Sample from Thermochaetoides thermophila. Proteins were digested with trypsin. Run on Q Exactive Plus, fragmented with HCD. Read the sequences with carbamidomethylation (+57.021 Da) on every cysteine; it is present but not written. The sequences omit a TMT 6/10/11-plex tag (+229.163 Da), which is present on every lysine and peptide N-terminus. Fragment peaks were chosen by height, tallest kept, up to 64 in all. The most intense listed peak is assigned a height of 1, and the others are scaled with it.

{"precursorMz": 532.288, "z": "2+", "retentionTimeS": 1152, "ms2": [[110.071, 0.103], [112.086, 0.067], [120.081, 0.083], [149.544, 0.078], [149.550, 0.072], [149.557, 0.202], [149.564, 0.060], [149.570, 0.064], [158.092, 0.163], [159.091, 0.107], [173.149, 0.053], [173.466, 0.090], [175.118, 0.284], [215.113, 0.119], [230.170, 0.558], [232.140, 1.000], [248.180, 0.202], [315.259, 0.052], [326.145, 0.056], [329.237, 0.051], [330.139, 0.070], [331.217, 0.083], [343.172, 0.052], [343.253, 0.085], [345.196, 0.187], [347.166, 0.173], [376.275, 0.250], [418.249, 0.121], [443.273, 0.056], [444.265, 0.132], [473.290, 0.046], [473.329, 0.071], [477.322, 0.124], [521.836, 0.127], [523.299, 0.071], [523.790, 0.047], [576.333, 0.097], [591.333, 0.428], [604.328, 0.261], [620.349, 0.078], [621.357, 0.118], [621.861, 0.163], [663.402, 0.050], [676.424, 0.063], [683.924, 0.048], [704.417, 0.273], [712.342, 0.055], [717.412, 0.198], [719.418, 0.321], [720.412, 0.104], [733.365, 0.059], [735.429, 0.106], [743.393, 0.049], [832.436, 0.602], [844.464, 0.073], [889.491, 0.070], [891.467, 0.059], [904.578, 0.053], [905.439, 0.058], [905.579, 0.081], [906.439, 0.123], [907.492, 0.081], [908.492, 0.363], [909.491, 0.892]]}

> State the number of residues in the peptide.
7 amino acid residues.

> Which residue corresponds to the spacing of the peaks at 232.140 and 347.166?
The interval measures 115.026 and matches aspartate (D), residue mass 115.027.

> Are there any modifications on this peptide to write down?
None to report.

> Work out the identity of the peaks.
{"y1": 175.118, "y2": 232.140, "y3": 347.166, "y6": 733.365, "b1": 331.217, "b2": 418.249, "b3": 604.328, "b4": 717.412, "b5": 832.436, "y1-NH3": 158.092, "y2-NH3": 215.113, "y3-NH3": 330.139, "a3": 576.333, "imm(R-NH3)": 112.086, "imm(W)": 159.091, "tag ion": 230.170}

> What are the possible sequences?
* TSWLDGR (very strong)
Probably co-isolated: DVFLQGR/2 at m/z 532.31, with b2 444.265, b3 591.333, y5 620.349, b4 704.417, y6 719.418, b6 889.491